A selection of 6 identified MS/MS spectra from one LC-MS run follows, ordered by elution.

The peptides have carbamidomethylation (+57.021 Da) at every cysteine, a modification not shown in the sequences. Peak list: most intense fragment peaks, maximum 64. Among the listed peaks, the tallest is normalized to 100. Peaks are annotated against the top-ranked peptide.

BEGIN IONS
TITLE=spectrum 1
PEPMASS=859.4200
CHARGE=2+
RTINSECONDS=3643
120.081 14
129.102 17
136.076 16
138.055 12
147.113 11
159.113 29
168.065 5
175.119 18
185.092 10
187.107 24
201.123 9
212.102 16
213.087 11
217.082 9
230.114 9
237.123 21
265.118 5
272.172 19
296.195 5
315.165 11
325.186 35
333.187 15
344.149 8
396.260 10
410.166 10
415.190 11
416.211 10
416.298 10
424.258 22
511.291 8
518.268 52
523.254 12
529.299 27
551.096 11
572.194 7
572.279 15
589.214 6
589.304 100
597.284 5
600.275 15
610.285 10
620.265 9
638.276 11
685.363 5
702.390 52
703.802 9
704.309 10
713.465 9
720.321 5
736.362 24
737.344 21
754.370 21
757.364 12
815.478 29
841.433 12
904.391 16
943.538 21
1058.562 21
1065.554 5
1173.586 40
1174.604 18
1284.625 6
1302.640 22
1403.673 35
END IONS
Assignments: y1 +R = 175.119, y3 +SA = 333.187, y5 +GQ = 518.268, y6 +A = 589.304, y7 +I = 702.390, y8 +L = 815.478, y9 +Q = 943.538, y10 +D = 1058.562, y11 +D = 1173.586, y12 +E = 1302.640, y13 +T = 1403.673, b2 +SV = 187.107, b3 +Q = 315.165, b4 +T = 416.211, y6-NH3 = 572.279, y7-NH3 = 685.363, y12-H2O = 1284.625, y14-H2O²⁺ = 757.364, a2 = 159.113, internal-QT-H2O = 212.102, internal-QT = 230.114
What it could be:
#1 SVQTEDDQLIAGQSAR 0.99
Theoretical neutral mass: 1716.8279 Da
Backbone bonds with an ion: 12 of 15
Neutral mass: 1716.825 Da
Order taken from the database: S1-V2, G12-Q13, S14-A15

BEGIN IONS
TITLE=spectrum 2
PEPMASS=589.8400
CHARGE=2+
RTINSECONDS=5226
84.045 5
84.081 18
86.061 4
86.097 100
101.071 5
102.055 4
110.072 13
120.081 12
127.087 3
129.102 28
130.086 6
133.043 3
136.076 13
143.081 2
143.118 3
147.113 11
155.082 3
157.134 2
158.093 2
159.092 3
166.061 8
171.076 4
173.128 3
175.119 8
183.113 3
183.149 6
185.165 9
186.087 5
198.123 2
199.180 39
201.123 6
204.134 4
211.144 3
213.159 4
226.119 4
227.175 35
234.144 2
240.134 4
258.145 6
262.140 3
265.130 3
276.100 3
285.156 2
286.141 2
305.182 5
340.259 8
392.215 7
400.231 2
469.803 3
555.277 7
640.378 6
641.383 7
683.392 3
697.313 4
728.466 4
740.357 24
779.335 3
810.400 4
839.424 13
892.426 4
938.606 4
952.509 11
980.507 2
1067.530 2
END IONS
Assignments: y1 +K = 147.113, y2 +G = 204.134, y3 +T = 305.182, y4 +S = 392.215, y5 +Y = 555.277, y7 +GQ = 740.357, y8 +V = 839.424, y9 +L = 952.509, b2 +IL = 227.175, b3 +L = 340.259, y1-H2O = 129.102, y1-NH3 = 130.086, a2 = 199.180, internal-GQ-CO = 158.093, internal-LV-CO = 185.165, internal-GQ = 186.087, internal-LV = 213.159, internal-VGQ = 285.156, imm Q-NH3 = 84.045, imm K-NH3 = 84.081, imm L/I = 86.097, imm Q = 101.071, imm Y = 136.076
What it could be:
#1 ILLVGQYSTGK 0.99
Theoretical neutral mass: 1177.6707 Da
Backbone bonds with an ion: 8 of 10
Neutral mass: 1177.665 Da
Order taken from the database: G5-Q6

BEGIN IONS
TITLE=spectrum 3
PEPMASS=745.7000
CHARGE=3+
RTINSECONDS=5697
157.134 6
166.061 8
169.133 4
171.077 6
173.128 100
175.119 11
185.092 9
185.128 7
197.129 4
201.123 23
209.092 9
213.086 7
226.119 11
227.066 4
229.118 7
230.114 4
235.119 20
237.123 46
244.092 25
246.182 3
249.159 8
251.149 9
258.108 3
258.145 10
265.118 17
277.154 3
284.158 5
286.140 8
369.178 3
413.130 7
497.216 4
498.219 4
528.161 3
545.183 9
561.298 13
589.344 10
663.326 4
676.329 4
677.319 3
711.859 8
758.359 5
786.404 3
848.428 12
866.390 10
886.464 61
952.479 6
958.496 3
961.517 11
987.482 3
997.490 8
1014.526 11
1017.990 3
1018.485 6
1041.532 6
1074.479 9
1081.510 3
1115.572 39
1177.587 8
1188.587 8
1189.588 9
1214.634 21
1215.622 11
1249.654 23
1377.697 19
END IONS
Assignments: y4 = 561.298, y5 +D = 676.329, y7 +PL = 886.464, y8 +Q = 1014.526, y9 +T = 1115.572, y10 +V = 1214.634, y11 +Y = 1377.697, y17²⁺ = 1017.990, b2 +SI = 201.123, y2-H2O = 258.145, y8-NH3 = 997.490, a2 = 173.128, internal-QP = 226.119, internal-ID = 229.118, internal-TQ = 230.114, internal-DQ = 244.092, internal-IY-CO = 249.159, internal-QE = 258.108, internal-IY = 277.154, internal-GDI = 286.140, y17²⁺ 13C = 1018.485
What it could be:
#1 SIDQEGDIYVTQPLDREEK 0.90
Theoretical neutral mass: 2234.0703 Da
Backbone bonds with an ion: 8 of 18
Neutral mass: 2234.078 Da
Order taken from the database: S1-I2, D3-I8, P13-L14, R16-K19

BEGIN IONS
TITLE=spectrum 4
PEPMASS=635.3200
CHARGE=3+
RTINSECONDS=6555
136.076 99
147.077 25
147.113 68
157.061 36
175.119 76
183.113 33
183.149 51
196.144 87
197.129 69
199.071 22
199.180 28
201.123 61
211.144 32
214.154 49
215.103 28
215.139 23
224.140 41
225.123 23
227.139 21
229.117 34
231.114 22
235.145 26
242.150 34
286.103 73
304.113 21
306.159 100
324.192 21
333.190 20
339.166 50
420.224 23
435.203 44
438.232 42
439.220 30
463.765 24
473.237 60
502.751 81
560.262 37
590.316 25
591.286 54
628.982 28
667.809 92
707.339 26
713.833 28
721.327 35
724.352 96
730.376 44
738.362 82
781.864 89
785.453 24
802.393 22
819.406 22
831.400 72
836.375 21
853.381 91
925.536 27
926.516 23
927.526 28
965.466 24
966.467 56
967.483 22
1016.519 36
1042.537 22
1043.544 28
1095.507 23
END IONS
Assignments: y1 +R = 175.119, y2 +M = 306.159, y3 +E = 435.203, y6 +LRD = 819.406, y8²⁺ +NA = 502.751, y9²⁺ +D = 560.262, y11²⁺ +SQ = 667.809, y12²⁺ +I = 724.352, y13²⁺ +D = 781.864, y14²⁺ +V = 831.400, b2 +QL = 242.150, y6-NH3 = 802.393, b2-H2O = 224.140, b2-NH3 = 225.123, b3-NH3 = 324.192, b4-H2O = 438.232, b4-NH3 = 439.220, a2 = 214.154, parent-H2O³⁺ = 628.982
What it could be:
#1 QLVDISQDNALRDEMR picked at isotope +1 0.90
Theoretical neutral mass: 1901.9265 Da
Backbone bonds with an ion: 10 of 15
Neutral mass: 1902.938 Da (M+1 peak)
Order taken from the database: Q1-L2, S6-Q7, N9-A10, L11-D13

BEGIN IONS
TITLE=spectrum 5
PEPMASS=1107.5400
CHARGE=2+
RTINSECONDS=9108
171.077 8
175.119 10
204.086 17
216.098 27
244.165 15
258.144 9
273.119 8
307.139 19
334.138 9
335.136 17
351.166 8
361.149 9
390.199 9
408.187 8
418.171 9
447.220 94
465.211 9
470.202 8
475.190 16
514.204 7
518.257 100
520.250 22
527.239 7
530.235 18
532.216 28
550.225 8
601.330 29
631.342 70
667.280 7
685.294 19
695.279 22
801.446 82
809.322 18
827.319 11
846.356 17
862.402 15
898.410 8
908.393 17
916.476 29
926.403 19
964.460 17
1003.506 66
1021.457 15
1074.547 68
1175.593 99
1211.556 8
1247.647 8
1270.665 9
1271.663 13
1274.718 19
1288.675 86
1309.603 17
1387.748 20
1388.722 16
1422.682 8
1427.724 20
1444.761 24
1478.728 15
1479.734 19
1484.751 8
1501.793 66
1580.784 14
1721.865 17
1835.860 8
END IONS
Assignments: y3 +NEK = 390.199, y4 +G = 447.220, y5 +A = 518.257, y6 +L = 631.342, y8 +GL = 801.446, y9 +D = 916.476, y10 +S = 1003.506, y11 +A = 1074.547, y12 +T = 1175.593, y13 +L = 1288.675, y14 +V = 1387.748, y15 +G = 1444.761, y16 +G = 1501.793, y18 +GY = 1721.865, b3 +SGA = 216.098, b7 = 550.225, b11 = 926.403, y2-H2O = 258.144, y13-H2O = 1270.665, y13-NH3 = 1271.663, y15-NH3 = 1427.724, y16-NH3 = 1484.751, b4-H2O = 361.149, b5-H2O = 418.171, b6-H2O = 475.190, b7-H2O = 532.216, b8-H2O = 695.279, b10-H2O = 809.322, b11-H2O = 908.393, a11 = 898.410, internal-YGGG = 335.136
What it could be:
#1 SGAYGGGYGGVLTASDGLLAGNEK 0.99
Theoretical neutral mass: 2213.0600 Da
Backbone bonds with an ion: 16 of 23
Neutral mass: 2213.065 Da
Order taken from the database: S1-A3, Y4-G6, G17-L18, N22-K24

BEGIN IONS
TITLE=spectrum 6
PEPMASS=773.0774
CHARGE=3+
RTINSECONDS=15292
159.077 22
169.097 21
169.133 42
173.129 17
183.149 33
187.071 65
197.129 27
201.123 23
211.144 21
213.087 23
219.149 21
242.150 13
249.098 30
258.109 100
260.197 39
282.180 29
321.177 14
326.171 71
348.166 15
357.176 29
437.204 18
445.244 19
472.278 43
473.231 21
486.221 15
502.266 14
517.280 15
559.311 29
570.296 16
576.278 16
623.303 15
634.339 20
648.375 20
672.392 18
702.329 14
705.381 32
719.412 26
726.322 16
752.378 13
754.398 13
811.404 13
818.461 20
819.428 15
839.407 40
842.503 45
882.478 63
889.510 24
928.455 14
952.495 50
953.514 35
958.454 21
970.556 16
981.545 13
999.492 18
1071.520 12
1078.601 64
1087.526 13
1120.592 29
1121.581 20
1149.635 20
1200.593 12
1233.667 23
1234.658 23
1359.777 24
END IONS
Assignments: y2 +LK = 260.197, y6 = 648.375, y7 +A = 719.412, y8 +Y = 882.478, y9 +V = 981.545, y10 +P = 1078.601, y11 +A = 1149.635, y13 +PI = 1359.777, b2 +DA = 187.071, b3 +A = 258.109, b4 +V = 357.176, b5 +E = 486.221, b9 = 958.454, a2 = 159.077, internal-AAV = 242.150, internal-PIA = 282.180, internal-VEP = 326.171, internal-PVYAA = 502.266, internal-PIDFP = 570.296
What it could be:
#1 DAAVEPIDFPIAPVYAASMVLK 0.99
Theoretical neutral mass: 2316.2076 Da
Backbone bonds with an ion: 12 of 21
Neutral mass: 2316.210 Da
Order taken from the database: D1-A2, P6-F9, P10-I11, A17-V20, L21-K22

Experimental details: Sample organism: Homo sapiens. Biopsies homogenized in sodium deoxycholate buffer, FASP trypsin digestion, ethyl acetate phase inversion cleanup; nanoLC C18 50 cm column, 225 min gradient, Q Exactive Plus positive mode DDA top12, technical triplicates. Experimental condition: material: colon mucosa biopsy (sigmoid); clinical group: ulcerative colitis (non-inflamed tissue); method: nanoLC C18, Q Exactive Plus, positive DDA, label-free. For these spectra the fragmentation method was HCD.